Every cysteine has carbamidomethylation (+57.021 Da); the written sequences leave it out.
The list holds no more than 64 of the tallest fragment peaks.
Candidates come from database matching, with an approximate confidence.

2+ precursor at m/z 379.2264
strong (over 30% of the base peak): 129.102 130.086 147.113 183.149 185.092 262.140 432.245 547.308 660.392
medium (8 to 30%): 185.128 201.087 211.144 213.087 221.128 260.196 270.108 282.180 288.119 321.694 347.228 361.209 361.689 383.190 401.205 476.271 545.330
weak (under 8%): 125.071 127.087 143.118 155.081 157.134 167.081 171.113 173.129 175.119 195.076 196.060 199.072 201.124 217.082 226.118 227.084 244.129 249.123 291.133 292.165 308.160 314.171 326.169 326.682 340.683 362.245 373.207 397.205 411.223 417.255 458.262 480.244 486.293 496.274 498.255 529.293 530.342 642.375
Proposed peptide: PLAESIK (fairly high, 90%)
Modifications: none | Formula: C34H60N8O11 | Theoretical neutral mass: 756.4382 Da | Error: +0.1 ppm | Share of listed intensity explained: 67% | Backbone bonds with an ion: 6 of 6 | Stretches of unproven order: none
Fragment assignments: y1 147.11; y2 260.20; y3 347.23; y4 476.27; y5 547.31; y6 660.39; b2 211.14; b3 282.18; b4 411.22; b5 498.26; y1-H2O 129.10; y1-NH3 130.09; y4-H2O 458.26; y5-H2O 529.29; y6-H2O 642.38; y6-H2O++ 321.69; b5-H2O 480.24; a2 183.15; int. LA-CO 157.13; int. SI-CO 173.13; int. LA 185.13; int. ES-H2O 199.07; int. AE 201.09; int. SI 201.12; int. ES 217.08; int. AES-H2O 270.11; int. AES 288.12; int. LAE 314.17; int. LAES 401.21

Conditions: The sample under study is from Homo sapiens. The study asks which human colorectal cancer cell surface receptor binds the Fusobacterium nucleatum adhesin RadD. Biotinylated membrane proteins from wild type or radD-deleted F. nucleatum were immobilised on streptavidin resin as bait and incubated with HCT116 cell membrane proteins. The bound proteins were then identified by mass spectrometry. Proteolysis: trypsin. Fragmentation by HCD; spectra measured on Q Exactive HF.